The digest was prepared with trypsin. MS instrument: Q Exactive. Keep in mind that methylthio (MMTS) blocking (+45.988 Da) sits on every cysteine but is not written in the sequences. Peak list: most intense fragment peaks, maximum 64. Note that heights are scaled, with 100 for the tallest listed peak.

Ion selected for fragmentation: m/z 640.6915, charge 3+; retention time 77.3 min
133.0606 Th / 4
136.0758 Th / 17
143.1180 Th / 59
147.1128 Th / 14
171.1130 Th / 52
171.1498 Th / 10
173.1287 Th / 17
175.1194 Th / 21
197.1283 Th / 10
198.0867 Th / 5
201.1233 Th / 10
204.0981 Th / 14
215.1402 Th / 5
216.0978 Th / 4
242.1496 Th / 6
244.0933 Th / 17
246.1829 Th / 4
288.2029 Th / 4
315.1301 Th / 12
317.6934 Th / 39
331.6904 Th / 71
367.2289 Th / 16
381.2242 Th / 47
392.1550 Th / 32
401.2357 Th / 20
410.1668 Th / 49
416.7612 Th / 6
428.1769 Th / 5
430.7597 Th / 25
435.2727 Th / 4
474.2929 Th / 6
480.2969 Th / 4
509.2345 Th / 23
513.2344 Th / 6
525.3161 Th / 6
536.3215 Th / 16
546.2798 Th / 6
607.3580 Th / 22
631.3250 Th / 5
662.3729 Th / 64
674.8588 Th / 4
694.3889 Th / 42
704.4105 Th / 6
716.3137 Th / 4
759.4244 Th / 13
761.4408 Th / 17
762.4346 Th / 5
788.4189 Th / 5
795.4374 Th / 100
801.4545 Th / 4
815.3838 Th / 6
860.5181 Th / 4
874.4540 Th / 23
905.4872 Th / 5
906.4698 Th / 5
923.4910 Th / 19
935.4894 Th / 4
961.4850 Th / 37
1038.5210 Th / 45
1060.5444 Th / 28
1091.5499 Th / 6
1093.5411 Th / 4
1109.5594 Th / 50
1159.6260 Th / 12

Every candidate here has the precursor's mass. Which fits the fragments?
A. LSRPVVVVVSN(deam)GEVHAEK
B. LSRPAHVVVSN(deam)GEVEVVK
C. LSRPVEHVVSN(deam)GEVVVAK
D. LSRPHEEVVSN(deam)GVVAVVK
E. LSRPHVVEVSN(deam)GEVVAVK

Candidate B.

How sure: high
Peak annotations: 331.6904 b6 2+, 662.3729 b6, 381.2242 b7 2+, 961.4850 y9, 1060.5444 y10, 430.7597 b8 2+, 874.4540 y8, 761.4408 b7, 173.1287 y3 2+, 147.1128 y1, 759.4244 y7, 1159.6260 y11, 201.1233 b2, 525.3161 b5, 474.2929 y4, 788.4189 b15 2+, 480.2969 b9 2+, 246.1829 y2, 435.2727 internal-HVVV, 860.5181 b8